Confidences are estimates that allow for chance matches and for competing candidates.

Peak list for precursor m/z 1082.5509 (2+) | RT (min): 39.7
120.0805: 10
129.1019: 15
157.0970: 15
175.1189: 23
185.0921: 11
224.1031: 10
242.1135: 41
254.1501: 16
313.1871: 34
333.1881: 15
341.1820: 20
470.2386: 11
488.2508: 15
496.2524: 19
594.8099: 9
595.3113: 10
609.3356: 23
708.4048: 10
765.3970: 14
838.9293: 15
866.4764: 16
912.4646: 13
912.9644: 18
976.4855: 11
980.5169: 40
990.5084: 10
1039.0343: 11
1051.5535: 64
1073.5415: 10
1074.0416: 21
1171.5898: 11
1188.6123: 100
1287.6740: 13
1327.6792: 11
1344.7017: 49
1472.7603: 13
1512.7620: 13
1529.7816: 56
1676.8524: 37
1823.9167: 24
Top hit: SPGVFFGQGVHANGTVLYSAR (99%)
Molecular formula: C98H146N28O28; Calculated monoisotopic mass: 2163.0861 Da; Error: +0.5 ppm; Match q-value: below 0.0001; Protein match: DNA-directed RNA polymerase (rpoB, K4LMZ7); Protein's organism: Prevotella intermedia; Residues the ladder does not order: G14-T15, S19-A20
Assigned peaks: 175.1189: y1, 333.1881: y3, 496.2524: y4, 609.3356: y5, 708.4048: y6, 866.4764: y8, 980.5169: y9, 1051.5535: y10, 1188.6123: y11, 594.8099: y11++, 1287.6740: y12, 1344.7017: y13, 1472.7603: y14, 1529.7816: y15, 765.3970: y15++, 1676.8524: y16, 838.9293: y16++, 1823.9167: y17, 912.4646: y17++, 990.5084: y19++, 1039.0343: y20++, 185.0921: b2, 242.1135: b3, 341.1820: b4, 488.2508: b5, 976.4855: b10, 1171.5898: y11-NH3, 1327.6792: y13-NH3, 1512.7620: y15-NH3, 224.1031: b3-H2O, 470.2386: b5-H2O, 157.0970: a2, 313.1871: a4, 1073.5415: parent-H2O++, 1074.0416: parent-NH3++, 254.1501: PGV internal, 120.0805: F immonium, 595.3113: y11++ iso1, 912.9644: y17++ iso1

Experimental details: Species of origin: Prevotella intermedia ATCC 25611 = DSM 20706. Sample conditions: strain: ATCC 25611; medium: brain-heart infusion and tryptic soy broth with hemin, vitamin K and cysteine; time: 24 h growth. enzyme=trypsin. What were the spectra measured on? Orbitrap Fusion Lumos.